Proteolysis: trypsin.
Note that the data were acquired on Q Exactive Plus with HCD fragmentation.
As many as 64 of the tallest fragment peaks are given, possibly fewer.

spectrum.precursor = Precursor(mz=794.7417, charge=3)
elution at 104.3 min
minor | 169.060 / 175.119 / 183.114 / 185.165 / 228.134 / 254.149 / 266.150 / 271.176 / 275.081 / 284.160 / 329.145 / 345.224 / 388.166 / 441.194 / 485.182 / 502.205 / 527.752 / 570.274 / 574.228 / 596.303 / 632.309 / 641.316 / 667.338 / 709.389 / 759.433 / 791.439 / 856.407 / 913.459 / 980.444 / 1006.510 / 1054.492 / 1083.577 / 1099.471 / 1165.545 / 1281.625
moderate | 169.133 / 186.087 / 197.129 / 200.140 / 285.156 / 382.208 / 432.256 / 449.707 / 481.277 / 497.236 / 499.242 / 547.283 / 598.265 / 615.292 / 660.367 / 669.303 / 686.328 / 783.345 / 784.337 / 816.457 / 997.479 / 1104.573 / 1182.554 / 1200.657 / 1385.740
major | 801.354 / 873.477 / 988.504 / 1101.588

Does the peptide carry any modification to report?
Yes, namely carbamidomethylation on C3.

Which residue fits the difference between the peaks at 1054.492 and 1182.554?
Difference 128.062, in line with glutamine (Q) (residue mass 128.059).

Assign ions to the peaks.
int. PV-CO 169.133, y1 175.119, int. GQ 186.087, int. PV 197.129, a2 200.140, b2 228.134, int. PVG 254.149, y2-NH3 271.176, int. C[+57.0215]N 275.081, int. VGQ 285.156, int. DGGV 329.145, y3 345.224, int. PVGQ 382.208, b3 388.166, y4 432.256, int. PVGQV 481.277, b4-NH3 485.182, b4 502.205, y5 547.283, b5-NH3 598.265, b5 615.292, y6 660.367, b6-NH3 669.303, b6 686.328, y7 759.433, b7-H2O 783.345, y16^2 791.439, b7 801.354, y8 816.457, y9 873.477, b9-NH3 980.444, y10 988.504, b9 997.479, b10 1054.492, y11-H2O 1083.577, y11 1101.588, b11 1182.554, y12 1200.657, b12 1281.625, y14 1385.740

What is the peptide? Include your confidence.
QVC[+57.0215]NLADPVGQVIDGGVLDSGLR
Estimated probability: 99%

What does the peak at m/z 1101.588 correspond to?
The ion observed at m/z 1101.588 is y11. It represents the last 11 residues (IDGGVLDSGLR), charge 1+.

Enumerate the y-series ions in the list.
y1, y3, y4, y5, y6, y7, y8, y9, y10, y11, y12, y14 and y16.